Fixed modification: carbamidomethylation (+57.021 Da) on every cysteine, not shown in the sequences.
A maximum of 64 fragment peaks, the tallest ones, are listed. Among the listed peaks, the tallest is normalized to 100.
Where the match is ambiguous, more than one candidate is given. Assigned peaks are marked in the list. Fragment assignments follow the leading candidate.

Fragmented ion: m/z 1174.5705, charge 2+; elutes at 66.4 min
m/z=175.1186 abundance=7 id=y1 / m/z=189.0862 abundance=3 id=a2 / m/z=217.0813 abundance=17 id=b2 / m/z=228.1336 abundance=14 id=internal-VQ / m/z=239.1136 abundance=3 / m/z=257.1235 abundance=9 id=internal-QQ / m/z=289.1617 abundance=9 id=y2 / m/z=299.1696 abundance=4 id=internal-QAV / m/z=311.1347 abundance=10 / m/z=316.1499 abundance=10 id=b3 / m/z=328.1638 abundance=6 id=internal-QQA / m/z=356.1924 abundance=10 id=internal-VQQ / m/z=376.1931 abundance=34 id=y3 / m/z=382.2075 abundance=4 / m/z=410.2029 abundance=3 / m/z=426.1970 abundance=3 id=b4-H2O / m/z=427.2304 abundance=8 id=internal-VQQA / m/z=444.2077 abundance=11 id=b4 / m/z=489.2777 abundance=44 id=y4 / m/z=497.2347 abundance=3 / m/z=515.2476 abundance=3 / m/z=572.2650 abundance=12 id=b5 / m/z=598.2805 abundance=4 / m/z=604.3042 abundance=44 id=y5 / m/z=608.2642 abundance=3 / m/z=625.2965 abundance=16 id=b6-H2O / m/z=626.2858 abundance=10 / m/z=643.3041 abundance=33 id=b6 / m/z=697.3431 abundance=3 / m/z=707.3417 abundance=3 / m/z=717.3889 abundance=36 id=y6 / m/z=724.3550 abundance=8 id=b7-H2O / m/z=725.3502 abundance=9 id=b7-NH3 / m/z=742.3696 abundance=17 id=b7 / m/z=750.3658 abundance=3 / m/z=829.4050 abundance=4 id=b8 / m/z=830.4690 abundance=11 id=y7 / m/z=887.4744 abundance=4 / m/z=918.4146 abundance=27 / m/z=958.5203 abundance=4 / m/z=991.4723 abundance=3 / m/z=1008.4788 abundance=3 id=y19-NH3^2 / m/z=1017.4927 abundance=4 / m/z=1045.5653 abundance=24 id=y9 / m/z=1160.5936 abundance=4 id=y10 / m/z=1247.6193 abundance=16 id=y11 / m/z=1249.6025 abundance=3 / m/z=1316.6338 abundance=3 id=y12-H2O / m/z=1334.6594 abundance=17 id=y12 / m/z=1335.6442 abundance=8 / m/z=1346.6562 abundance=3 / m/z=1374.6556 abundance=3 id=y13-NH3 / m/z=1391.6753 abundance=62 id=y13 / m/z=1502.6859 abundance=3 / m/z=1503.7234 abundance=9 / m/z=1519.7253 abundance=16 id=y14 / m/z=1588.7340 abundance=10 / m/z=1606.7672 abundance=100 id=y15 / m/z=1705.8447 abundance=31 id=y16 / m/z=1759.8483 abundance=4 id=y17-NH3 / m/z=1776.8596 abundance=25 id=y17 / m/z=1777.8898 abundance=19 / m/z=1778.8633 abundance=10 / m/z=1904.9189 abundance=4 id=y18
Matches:
1. SEVQQAVSQGSSDSQILDLSNR | very strong, 99%
Modifications: none; Chemical formula: C94H158N30O40; Calculated monoisotopic mass: 2347.1252 Da; Precursor error: +0.5 ppm; Explained intensity: 81%; Backbone bonds with an ion: 19 of 21; Species: Homo sapiens; Observed mass: 2347.126 Da; Residues whose order the peaks leave open: S1-E2, S14-Q15

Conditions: This sample is of Homo sapiens origin. Conditions of this sample: method: label-free. Fragmentation method: HCD.